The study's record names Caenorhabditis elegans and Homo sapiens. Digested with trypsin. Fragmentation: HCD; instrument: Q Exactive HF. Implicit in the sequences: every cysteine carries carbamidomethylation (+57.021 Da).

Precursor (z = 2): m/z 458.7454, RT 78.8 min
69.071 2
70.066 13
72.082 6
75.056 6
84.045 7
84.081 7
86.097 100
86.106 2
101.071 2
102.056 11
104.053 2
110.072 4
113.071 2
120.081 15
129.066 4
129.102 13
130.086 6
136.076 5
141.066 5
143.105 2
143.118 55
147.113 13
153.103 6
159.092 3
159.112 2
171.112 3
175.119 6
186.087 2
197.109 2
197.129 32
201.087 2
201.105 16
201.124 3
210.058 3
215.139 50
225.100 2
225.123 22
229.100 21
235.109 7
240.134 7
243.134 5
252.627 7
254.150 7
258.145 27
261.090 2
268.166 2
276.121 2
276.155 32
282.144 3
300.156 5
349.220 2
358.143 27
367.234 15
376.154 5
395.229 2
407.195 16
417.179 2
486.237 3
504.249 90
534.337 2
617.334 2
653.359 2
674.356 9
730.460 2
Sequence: ELGIPMEK
Conf.: 99%
PTMs: none | Formula: C40H69N9O13S | Precursor mass error: +2.9 ppm | Matched intensity: 77% | Cleavages seen: 6 of 7 | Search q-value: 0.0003 | Protein's organism: Caenorhabditis elegans | Residues the ladder does not order: E1-L2
Assigned peaks:
ion	m/z
imm. L/I	86.097
y4	504.249
int. LG-CO	143.118
a2	215.139
y2	276.155
int. PME	358.143
y2-H2O	258.145
b2-H2O	225.123
int. PM	229.100
int. PM-CO	201.105
y3	407.195
y1	147.113
imm. P	70.066
y1-H2O	129.102
a1	102.056
y6	674.356
imm. E-H2O	84.045
imm. K-NH3	84.081
y4^2+	252.627
y1-NH3	130.086
b2	243.134
b3	300.156
y4-H2O	486.237
int. LG	171.112
b3-H2O	282.144
int. ME	261.090
int. GIP	268.166
imm. M	104.053
b4-H2O	395.229
y5	617.334